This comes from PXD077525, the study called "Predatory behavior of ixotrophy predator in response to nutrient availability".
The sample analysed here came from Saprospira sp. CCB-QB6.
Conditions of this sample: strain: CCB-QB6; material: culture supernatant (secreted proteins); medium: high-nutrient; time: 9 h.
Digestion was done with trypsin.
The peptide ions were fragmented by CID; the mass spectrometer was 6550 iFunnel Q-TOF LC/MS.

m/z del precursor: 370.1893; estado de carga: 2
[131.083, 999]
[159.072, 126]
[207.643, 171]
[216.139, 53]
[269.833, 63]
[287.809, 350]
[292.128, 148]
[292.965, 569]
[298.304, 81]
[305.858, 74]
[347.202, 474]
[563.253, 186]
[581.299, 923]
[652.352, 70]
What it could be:
- SAAYATR [0.90]
Modified residues: none; Molecular formula: C31H50N10O11; Intensity explained: 57%; Bonds covered: 3 of 6; Protein: S-adenosylmethionine synthase (metK, J1I2I1); Residues: 286-292; Precursor neutral mass: 738.364 Da
Interpreted peaks:
a2 131.08
y5 581.30
y3 347.20
y6 652.35